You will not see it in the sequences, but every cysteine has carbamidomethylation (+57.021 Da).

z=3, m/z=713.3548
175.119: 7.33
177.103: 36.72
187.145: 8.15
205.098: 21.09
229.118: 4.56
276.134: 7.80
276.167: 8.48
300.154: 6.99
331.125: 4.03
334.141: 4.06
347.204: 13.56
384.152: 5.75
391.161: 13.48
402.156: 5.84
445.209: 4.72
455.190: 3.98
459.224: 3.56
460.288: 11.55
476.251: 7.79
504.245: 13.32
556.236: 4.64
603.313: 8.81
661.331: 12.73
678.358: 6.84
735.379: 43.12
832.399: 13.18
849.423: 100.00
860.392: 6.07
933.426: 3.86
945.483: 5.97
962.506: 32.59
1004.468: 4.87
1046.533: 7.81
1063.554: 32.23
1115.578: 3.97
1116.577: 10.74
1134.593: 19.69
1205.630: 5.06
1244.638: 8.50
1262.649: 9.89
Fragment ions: y1 175.119, a2 177.103, b2 205.098, int. DL 229.118, b3 276.134, y2 276.167, int. ADL 300.154, int. SDAG 331.125, int. FAD 334.141, y3 347.204, b4 391.161, y4 460.288, a5 476.251, b5 504.245, b6 603.313, y5-NH3 661.331, y5 678.358, y6 735.379, y7-NH3 832.399, y7 849.423, b10 933.426, y8-NH3 945.483, y8 962.506, b11 1004.468, y9-NH3 1046.533, y9 1063.554, y10-H2O 1116.577, y10 1134.593, y11 1205.630, y12-H2O 1244.638, y12 1262.649
Ranked matches: {"GFADLVSDAGAATLNGW(+31.99)LATR": "90%"}
PTMs: dioxidation on W17 | Formula: C93H144N26O32 | Calculated mass: 2137.0440 Da | Mass error: -0.7 ppm | Bonds covered: 17 of 20 | From protein: Elongation factor 1-beta (BJF96_g4821, A0A2J8CWZ0) | Residues: 2-22 | Species: Verticillium dahliae | Precursor neutral mass: 2137.043 Da | Residues whose order the peaks leave open: G1-F2, S7-A9

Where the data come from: Species of origin: Verticillium dahliae JR2. Mycelia grown 2 days in simulated xylem medium in light; GFP-trap pull-down; chloroform-methanol extraction; trypsin digestion with RapiGest; StageTip cleanup; LC-MS/MS on Q Exactive HF (HCD); MaxQuant/Perseus label-free analysis. Conditions of this sample: strain: JR2; material: mycelium; medium: simulated xylem medium; time: 2 days; extract: GFP pull-down eluate. Proteins were subjected to digestion with trypsin. The experiment used Q Exactive HF as its mass spectrometer. Note that fragments of known charge are reported as if singly charged.